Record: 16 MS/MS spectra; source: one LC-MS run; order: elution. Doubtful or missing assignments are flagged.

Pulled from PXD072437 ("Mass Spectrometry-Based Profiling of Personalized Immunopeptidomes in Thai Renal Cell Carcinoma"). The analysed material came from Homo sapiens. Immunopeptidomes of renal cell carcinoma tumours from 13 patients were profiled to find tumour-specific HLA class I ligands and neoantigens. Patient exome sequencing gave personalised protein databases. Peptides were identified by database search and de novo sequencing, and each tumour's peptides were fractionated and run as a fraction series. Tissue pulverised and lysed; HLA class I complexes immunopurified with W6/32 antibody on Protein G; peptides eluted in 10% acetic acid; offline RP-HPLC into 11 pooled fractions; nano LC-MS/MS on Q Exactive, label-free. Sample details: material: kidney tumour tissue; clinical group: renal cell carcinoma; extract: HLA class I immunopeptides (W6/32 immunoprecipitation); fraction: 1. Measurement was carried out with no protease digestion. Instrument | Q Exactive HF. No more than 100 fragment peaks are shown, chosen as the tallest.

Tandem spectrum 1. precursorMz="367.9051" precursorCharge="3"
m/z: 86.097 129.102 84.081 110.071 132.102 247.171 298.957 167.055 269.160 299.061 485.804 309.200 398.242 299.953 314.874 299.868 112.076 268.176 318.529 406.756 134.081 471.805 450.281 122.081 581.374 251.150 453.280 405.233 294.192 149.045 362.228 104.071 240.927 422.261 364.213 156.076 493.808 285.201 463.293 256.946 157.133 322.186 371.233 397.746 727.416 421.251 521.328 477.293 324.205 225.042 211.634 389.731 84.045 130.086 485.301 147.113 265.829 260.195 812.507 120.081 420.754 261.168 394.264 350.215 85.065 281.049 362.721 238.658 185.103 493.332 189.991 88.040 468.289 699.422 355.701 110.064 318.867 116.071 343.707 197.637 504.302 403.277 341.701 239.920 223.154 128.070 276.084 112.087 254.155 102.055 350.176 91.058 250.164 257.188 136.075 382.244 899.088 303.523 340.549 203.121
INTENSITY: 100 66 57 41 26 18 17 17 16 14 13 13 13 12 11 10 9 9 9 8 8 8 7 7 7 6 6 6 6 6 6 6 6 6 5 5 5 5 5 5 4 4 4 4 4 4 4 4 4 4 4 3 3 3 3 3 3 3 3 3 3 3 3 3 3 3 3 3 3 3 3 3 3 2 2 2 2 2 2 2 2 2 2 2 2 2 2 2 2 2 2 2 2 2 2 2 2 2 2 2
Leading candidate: KRHVKALHL (99%)
Marked peaks: {"immonium K-NH3": 84.081, "immonium L/I": 86.097, "immonium H": 110.071, "immonium R-NH3": 112.087, "y1": 132.102, "b3-NH3++": 203.121, "b3++": 211.634, "y2-H2O": 251.150, "b4++": 261.168, "b2-NH3": 268.176, "y2": 269.160, "b2": 285.201, "internal ALH": 322.186, "parent-NH3+++": 362.228, "y3": 382.244, "a3": 394.264, "b3-NH3": 405.233, "b3": 422.261, "internal KALH": 450.281, "y4": 453.280, "b8-NH3++": 477.293, "b8++": 485.804, "a4": 493.332, "b4-NH3": 504.302, "b4": 521.328, "y5": 581.374}

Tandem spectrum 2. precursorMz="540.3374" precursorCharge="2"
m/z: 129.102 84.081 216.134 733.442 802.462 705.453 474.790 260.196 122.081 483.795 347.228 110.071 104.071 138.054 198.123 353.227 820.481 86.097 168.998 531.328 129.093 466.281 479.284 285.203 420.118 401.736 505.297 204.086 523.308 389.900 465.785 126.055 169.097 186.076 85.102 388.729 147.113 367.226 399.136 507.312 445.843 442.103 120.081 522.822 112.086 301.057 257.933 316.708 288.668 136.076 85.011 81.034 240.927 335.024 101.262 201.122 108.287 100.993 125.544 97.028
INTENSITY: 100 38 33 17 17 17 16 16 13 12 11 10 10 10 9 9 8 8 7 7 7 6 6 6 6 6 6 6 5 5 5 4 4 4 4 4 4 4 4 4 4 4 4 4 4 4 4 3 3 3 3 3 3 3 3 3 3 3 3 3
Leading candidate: KRHTPLSKL (98%)
Marked peaks: {"immonium K-NH3": 84.081, "immonium L/I": 86.097, "immonium H": 110.071, "immonium R-NH3": 112.086, "y2": 260.196, "b2": 285.203, "y3": 347.228, "b6++": 367.226, "b7-H2O++": 401.736, "b8-H2O++": 465.785, "b8-NH3++": 466.281, "b8++": 474.790, "b4-H2O": 505.297, "b4": 523.308, "parent-H2O++": 531.328, "a6": 705.453, "b6": 733.442, "b7-H2O": 802.462, "b7": 820.481}

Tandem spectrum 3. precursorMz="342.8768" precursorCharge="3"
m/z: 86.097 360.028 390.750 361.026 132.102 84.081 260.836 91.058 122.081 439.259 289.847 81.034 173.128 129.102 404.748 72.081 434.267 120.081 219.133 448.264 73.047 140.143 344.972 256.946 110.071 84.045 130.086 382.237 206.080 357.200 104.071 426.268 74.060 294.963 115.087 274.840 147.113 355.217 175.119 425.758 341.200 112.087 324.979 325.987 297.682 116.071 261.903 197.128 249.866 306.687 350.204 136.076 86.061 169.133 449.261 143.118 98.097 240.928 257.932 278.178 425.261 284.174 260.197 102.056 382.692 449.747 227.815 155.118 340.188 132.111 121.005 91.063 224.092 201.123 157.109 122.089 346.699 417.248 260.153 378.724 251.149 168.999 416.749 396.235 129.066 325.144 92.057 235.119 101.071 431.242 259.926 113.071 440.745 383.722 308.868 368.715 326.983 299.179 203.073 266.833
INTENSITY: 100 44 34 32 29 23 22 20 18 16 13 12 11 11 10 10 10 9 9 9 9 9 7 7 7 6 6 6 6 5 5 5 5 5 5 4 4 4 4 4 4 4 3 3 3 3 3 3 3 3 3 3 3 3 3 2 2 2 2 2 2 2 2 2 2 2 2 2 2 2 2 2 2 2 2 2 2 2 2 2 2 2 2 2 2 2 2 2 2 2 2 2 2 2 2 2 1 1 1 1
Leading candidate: RRNKGPVSI (99%)
Marked peaks: {"immonium V": 72.081, "immonium K-NH3": 84.081, "immonium L/I": 86.097, "immonium R-NH3": 112.087, "y1": 132.102, "b2++": 157.109, "y2-H2O": 201.123, "y2": 219.133, "b4++": 278.178, "b5-H2O++": 297.682, "b5++": 306.687, "b6-NH3++": 346.699, "b6++": 355.217, "b7-NH3++": 396.235, "b7++": 404.748, "b8-H2O++": 439.259, "b8++": 448.264}

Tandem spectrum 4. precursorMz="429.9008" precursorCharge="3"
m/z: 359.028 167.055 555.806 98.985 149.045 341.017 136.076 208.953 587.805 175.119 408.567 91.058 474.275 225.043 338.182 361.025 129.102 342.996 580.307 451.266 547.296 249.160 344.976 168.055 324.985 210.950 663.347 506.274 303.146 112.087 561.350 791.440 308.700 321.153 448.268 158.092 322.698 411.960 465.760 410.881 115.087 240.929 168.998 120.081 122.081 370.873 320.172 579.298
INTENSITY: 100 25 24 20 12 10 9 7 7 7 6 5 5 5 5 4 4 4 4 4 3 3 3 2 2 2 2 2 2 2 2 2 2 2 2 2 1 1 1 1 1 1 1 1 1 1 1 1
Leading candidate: LYRKM(ox)EIYR (90%)
Marked peaks: {"immonium R-NH3": 112.087, "immonium Y": 136.076, "y1-NH3": 158.092, "y1": 175.119, "a2": 249.160, "y2-H2O": 320.172, "y2-NH3": 321.153, "y2": 338.182, "parent-CH4SO+++": 408.567, "y3": 451.266, "y7-CH4SO++": 474.275, "y7++": 506.274, "y8-CH4SO++": 555.806, "b4": 561.350, "y4": 580.307, "y8++": 587.805, "y5-CH4SO": 663.347, "y6-CH4SO": 791.440}

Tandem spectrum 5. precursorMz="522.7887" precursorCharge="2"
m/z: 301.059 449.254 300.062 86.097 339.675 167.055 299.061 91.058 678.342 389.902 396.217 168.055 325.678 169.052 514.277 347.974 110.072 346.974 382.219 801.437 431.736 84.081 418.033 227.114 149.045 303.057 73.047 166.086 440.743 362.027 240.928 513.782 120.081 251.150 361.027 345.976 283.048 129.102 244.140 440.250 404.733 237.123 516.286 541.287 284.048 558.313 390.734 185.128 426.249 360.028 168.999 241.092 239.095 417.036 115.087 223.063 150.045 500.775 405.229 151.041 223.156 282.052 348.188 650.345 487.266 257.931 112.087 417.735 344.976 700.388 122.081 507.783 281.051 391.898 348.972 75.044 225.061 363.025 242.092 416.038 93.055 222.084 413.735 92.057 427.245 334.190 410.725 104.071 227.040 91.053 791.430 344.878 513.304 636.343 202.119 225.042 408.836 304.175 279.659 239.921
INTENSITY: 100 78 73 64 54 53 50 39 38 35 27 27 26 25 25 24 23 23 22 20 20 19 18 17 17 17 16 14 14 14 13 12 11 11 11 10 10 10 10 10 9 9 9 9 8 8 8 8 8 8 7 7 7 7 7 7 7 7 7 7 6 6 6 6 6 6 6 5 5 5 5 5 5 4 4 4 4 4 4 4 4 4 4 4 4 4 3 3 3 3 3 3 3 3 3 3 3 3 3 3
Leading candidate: SRTGRHLAF (99%)
Marked peaks: {"immonium L/I": 86.097, "immonium H": 110.072, "immonium R-NH3": 112.087, "immonium F": 120.081, "y1": 166.086, "b2-NH3": 227.114, "y2": 237.123, "b2": 244.140, "b5++": 279.659, "b6-NH3++": 339.675, "b6++": 348.188, "b7-NH3++": 396.217, "b7++": 404.733, "b8-NH3++": 431.736, "b8++": 440.250, "y4": 487.266, "parent-H2O++": 513.782, "parent-NH3++": 514.277, "b5-NH3": 541.287, "b5": 558.313, "b6-NH3": 678.342, "y6": 700.388, "b7-NH3": 791.430, "y7": 801.437}

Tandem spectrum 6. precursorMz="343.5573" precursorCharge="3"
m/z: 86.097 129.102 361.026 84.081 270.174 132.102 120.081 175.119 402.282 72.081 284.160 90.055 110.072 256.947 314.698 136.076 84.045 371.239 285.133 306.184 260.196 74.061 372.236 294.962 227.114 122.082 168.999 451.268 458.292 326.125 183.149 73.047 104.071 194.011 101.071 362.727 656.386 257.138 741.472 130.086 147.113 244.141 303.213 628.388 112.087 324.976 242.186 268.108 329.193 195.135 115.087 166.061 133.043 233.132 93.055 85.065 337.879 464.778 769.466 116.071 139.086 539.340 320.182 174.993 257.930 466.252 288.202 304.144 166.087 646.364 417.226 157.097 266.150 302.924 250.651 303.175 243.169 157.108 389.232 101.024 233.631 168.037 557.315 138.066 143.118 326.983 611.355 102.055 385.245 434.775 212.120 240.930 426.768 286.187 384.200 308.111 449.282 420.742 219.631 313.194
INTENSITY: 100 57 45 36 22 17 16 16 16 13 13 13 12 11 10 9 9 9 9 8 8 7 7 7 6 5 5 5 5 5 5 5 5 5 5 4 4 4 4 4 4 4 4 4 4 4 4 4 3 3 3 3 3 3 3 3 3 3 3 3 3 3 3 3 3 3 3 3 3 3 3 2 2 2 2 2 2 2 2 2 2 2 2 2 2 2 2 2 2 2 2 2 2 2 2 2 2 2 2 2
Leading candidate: SRKQGVIKL (99%)
Marked peaks: {"immonium V": 72.081, "immonium Q-NH3": 84.045, "immonium K-NH3": 84.081, "immonium L/I": 86.097, "immonium Q": 101.071, "immonium R-NH3": 112.087, "y1": 132.102, "b2-NH3": 227.114, "y2-H2O": 242.186, "y2-NH3": 243.169, "b2": 244.141, "b4++": 250.651, "y2": 260.196, "b6-NH3++": 320.182, "parent-NH3+++": 337.879, "b3": 372.236, "b8++": 449.282, "b5": 557.315, "a6": 628.388, "b6": 656.386, "a7": 741.472, "b7": 769.466}

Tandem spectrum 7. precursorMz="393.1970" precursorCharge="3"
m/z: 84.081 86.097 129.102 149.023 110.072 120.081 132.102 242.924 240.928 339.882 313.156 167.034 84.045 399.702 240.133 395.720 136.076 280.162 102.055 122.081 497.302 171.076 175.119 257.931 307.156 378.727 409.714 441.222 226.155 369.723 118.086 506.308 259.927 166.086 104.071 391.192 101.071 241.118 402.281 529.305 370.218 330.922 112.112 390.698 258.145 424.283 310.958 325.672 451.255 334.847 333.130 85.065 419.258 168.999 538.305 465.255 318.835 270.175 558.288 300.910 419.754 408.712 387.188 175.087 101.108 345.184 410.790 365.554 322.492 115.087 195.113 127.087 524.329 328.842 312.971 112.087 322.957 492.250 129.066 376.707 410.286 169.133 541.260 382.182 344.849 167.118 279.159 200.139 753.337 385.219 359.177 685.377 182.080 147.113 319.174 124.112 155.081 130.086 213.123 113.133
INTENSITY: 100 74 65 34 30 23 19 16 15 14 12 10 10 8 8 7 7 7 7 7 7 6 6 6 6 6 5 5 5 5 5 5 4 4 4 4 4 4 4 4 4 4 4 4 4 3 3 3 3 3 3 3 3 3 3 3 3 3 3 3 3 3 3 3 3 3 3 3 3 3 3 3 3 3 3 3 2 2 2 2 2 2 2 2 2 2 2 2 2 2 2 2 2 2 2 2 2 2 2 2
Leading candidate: KEEGPKEM(ox)TL (98%)
Marked peaks: {"immonium E-H2O": 84.045, "immonium K-NH3": 84.081, "immonium L/I": 86.097, "a1": 101.108, "immonium E": 102.055, "y1": 132.102, "b2-H2O": 240.133, "b2-NH3": 241.118, "b2": 258.145, "y6-NH3++": 359.177, "b3": 387.188, "b7-H2O++": 390.698, "b7-NH3++": 391.192, "b7++": 399.702, "b5": 541.260}

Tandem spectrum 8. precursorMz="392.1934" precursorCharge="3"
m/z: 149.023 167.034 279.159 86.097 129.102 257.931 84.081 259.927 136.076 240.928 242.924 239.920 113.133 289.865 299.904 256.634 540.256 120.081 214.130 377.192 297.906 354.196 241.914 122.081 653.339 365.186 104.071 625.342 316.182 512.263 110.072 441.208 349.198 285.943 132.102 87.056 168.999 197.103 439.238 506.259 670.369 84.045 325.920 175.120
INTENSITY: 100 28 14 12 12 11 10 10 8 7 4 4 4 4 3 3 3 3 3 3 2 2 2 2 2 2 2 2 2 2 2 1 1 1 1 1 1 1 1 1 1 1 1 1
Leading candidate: GRYYLKNNM(ox) (90%)
Marked peaks: {"immonium K-NH3": 84.081, "immonium L/I": 86.097, "immonium N": 87.056, "immonium Y": 136.076, "b2-NH3": 197.103, "b2": 214.130, "a3": 349.198, "b3": 377.192, "b7-H2O++": 439.238, "a4": 512.263, "b4": 540.256, "a5": 625.342, "b5": 653.339}

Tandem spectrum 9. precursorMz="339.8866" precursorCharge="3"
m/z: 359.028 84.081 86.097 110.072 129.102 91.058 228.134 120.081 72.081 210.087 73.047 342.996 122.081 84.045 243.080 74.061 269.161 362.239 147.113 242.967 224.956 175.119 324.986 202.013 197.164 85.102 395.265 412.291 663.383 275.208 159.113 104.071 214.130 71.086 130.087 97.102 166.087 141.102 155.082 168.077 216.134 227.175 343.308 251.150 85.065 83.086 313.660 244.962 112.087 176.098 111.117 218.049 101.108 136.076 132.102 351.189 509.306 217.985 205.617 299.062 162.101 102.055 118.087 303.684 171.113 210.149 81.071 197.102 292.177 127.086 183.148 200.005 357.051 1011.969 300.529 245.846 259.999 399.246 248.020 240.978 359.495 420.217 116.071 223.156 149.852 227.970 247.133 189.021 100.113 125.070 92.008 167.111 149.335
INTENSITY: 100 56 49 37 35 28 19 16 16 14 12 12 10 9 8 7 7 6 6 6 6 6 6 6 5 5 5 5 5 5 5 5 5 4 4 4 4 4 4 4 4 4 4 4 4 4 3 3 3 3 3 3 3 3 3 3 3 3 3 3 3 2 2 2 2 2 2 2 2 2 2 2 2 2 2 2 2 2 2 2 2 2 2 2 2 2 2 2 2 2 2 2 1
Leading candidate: KIIGPFSKK (99%)
Marked peaks: {"y1++": 74.061, "immonium K-NH3": 84.081, "immonium L/I": 86.097, "a1": 101.108, "immonium F": 120.081, "y1-H2O": 129.102, "y1-NH3": 130.087, "y1": 147.113, "y2": 275.208, "y5++": 303.684, "y3": 362.239, "b4-NH3": 395.265, "b4": 412.291, "y4": 509.306, "y6": 663.383}

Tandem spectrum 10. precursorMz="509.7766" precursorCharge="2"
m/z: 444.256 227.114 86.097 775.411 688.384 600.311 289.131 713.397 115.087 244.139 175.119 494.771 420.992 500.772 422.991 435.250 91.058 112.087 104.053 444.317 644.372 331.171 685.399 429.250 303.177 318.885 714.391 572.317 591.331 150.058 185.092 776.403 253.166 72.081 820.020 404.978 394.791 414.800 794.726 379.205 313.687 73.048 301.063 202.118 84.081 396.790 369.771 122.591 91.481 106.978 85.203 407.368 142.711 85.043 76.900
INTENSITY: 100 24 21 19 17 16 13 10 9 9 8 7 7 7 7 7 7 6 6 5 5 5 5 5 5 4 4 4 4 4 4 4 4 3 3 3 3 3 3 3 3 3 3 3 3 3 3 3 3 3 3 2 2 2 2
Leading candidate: SRSPTALRM (99%)
Marked peaks: {"immonium L/I": 86.097, "immonium M": 104.053, "immonium R-NH3": 112.087, "y1": 150.058, "internal SP": 185.092, "b2-NH3": 227.114, "b2": 244.139, "y2-NH3": 289.131, "a3": 303.177, "b3": 331.171, "y7-H2O++": 379.205, "b8++": 435.250, "parent-H2O++": 500.772, "a6": 572.317, "y5": 591.331, "b6": 600.311, "a7": 685.399, "y6": 688.384, "b7": 713.397, "y7": 775.411}

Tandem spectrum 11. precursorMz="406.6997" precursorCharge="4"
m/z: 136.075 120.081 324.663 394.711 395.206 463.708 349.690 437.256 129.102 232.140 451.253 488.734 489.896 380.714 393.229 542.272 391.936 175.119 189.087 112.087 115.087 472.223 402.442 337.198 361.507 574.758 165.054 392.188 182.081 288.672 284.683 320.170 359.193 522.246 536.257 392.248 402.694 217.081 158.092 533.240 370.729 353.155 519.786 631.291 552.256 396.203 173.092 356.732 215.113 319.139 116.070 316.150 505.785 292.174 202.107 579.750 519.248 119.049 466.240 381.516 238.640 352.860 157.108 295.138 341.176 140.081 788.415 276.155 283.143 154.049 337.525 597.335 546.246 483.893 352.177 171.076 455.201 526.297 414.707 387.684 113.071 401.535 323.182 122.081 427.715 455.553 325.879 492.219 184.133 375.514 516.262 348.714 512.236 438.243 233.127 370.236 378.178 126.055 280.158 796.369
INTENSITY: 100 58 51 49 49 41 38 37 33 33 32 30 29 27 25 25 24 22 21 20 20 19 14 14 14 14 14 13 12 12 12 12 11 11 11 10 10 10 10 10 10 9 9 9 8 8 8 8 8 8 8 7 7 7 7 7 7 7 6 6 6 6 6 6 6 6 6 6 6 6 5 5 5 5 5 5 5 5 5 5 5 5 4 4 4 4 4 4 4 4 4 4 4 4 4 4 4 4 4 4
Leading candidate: RYRGDYDRFYGR (99%)
Marked peaks: {"immonium R-NH3": 112.087, "immonium F": 120.081, "immonium Y": 136.075, "y1-H2O": 157.108, "y1-NH3": 158.092, "y1": 175.119, "y2-NH3": 215.113, "y2": 232.140, "b3++": 238.640, "a2": 292.174, "b5-NH3++": 316.150, "b2": 320.170, "b5++": 324.663, "y5-NH3++": 341.176, "y5++": 349.690, "b8+++": 361.507, "y3-NH3": 378.178, "y3": 395.206, "parent-NH3++++": 402.442, "parent-NH3++++ 13C": 402.694, "b7++": 463.708, "b11+++": 483.893, "y7++": 488.734, "y11+++": 489.896, "internal YRGD": 492.219, "b4-NH3": 516.262, "b8-NH3++": 533.240, "y4": 542.272, "y8++": 546.246, "y9++": 574.758, "b5-NH3": 631.291, "y6-NH3": 796.369}

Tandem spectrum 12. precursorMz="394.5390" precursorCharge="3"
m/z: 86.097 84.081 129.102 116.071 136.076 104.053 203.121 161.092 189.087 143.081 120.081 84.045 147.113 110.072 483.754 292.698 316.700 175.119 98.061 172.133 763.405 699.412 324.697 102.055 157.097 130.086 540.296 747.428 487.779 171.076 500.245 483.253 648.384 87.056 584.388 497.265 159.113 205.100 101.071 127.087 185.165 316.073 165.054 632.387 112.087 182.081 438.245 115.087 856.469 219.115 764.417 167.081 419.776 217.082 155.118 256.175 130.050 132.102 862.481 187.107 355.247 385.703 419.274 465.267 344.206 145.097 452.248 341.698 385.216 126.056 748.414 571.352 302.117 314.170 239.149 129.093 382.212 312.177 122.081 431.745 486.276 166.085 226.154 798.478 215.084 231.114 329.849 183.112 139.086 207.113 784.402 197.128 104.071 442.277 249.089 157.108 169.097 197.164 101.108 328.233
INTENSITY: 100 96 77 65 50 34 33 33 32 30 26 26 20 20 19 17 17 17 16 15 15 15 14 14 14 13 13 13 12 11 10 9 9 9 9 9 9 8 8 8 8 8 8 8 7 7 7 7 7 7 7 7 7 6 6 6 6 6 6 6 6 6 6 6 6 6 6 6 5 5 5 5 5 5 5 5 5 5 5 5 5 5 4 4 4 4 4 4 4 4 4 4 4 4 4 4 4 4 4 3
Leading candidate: STMVDVRVM(ox)K (99%)
Marked peaks: {"immonium K-NH3": 84.081, "immonium K": 101.108, "immonium M": 104.053, "immonium R-NH3": 112.087, "y1-H2O": 129.102, "y1-NH3": 130.086, "y1": 147.113, "a2": 161.092, "b2-H2O": 171.076, "b2": 189.087, "y5-CH4SO++": 292.698, "b3-H2O": 302.117, "y5++": 324.697, "y6++": 382.212, "y7++": 431.745, "y8-CH4SO++": 465.267, "y8++": 497.265, "y5-CH4SO": 584.388, "y5": 648.384, "y6-CH4SO": 699.412, "y7": 862.481}

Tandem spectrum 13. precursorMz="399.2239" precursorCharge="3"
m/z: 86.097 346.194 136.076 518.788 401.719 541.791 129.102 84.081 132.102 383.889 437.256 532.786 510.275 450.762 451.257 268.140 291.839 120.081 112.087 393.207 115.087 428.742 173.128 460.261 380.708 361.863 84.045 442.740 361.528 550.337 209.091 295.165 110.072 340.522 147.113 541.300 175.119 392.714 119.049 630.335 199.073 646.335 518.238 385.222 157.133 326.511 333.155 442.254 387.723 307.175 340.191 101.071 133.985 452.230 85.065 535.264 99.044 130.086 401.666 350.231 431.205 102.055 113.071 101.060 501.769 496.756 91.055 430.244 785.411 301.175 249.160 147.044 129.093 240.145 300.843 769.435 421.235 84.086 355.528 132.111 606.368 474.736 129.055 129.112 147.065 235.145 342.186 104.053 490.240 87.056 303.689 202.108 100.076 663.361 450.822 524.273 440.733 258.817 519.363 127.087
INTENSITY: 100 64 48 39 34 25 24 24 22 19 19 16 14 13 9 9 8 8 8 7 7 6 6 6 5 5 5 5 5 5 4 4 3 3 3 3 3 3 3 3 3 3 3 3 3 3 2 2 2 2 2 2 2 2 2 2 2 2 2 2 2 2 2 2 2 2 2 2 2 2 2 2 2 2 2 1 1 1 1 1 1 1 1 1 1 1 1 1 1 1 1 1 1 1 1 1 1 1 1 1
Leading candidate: (pyro)-QRYSKRVYI (99%)
Marked peaks: {"a1": 84.045, "immonium K-NH3": 84.081, "immonium L/I": 86.097, "immonium Q": 101.071, "immonium R-NH3": 112.087, "immonium R": 129.112, "y1": 132.102, "immonium Y": 136.076, "a2": 240.145, "b2": 268.140, "y2": 295.165, "b6-H2O++": 392.714, "b6-NH3++": 393.207, "b6++": 401.719, "b3": 431.205, "b7-H2O++": 442.254, "b7-NH3++": 442.740, "b7++": 451.257, "a4": 490.240, "b4": 518.238, "b8-NH3++": 524.273, "b8++": 532.786, "y4": 550.337, "b5": 646.335, "b6-NH3": 785.411}

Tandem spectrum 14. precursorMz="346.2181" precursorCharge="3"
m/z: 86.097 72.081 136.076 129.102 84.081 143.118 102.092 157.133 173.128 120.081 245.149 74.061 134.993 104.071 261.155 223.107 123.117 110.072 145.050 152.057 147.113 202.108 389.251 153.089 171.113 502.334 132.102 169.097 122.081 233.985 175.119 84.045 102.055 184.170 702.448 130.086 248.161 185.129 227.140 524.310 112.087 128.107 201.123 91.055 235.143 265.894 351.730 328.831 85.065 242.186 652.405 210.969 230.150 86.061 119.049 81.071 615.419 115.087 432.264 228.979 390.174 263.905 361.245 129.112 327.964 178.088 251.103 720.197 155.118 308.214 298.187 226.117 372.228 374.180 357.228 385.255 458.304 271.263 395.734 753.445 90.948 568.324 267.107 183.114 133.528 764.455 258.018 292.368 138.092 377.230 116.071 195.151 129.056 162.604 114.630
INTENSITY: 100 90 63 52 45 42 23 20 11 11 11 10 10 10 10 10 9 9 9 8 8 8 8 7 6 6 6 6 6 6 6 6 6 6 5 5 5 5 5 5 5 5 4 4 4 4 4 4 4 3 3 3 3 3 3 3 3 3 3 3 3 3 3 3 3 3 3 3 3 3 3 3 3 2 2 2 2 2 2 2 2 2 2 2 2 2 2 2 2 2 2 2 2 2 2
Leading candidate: AIVTKYITK (99%)
Marked peaks: {"immonium V": 72.081, "y1++": 74.061, "immonium K-NH3": 84.081, "immonium L/I": 86.097, "y2-NH3++": 116.071, "y1-H2O": 129.102, "y1-NH3": 130.086, "immonium Y": 136.076, "y1": 147.113, "a2": 157.133, "b2": 185.129, "y2-H2O": 230.150, "y2": 248.161, "y3": 361.245, "y6++": 377.230, "y4": 524.310, "y5": 652.405, "y6": 753.445}

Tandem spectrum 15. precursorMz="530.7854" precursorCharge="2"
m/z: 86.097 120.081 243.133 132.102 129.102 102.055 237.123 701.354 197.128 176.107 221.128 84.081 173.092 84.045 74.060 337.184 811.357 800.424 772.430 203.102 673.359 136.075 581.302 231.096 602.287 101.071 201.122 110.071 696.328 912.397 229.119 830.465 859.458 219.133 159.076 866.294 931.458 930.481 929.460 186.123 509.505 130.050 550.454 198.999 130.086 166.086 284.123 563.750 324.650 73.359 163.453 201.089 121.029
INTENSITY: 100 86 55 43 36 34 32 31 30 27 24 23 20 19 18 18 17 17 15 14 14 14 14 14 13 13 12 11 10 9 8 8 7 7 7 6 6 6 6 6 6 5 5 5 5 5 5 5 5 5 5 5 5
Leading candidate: TESRQVVEL (98%)
Marked peaks: {"a1": 74.060, "immonium E-H2O": 84.045, "immonium L/I": 86.097, "immonium Q": 101.071, "immonium E": 102.055, "y1": 132.102, "a2": 203.102, "b2": 231.096, "y2-H2O": 243.133, "b5": 602.287, "a6": 673.359, "b6": 701.354, "a7": 772.430, "b7": 800.424, "y7": 830.465, "b8": 929.460}

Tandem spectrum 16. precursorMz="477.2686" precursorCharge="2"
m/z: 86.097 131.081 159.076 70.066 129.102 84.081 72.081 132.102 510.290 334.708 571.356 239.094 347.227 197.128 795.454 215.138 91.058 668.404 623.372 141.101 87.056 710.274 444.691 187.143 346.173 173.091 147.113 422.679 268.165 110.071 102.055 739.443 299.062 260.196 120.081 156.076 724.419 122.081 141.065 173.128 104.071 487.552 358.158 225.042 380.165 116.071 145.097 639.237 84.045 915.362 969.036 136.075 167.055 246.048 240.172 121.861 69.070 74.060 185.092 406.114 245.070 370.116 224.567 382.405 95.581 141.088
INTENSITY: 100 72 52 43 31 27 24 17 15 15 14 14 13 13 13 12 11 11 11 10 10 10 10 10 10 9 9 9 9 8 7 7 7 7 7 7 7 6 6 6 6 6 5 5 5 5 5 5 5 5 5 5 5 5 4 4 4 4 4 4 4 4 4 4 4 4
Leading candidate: GTTAYISLK (80%) or other (20%)
Marked peaks: {"immonium T": 74.060, "immonium K-NH3": 84.081, "immonium L/I": 86.097, "y1-H2O": 129.102, "a2": 131.081, "immonium Y": 136.075, "b2-H2O": 141.065, "y1": 147.113, "b2": 159.076, "y2": 260.196, "y3": 347.227, "y5": 623.372, "y7": 795.454}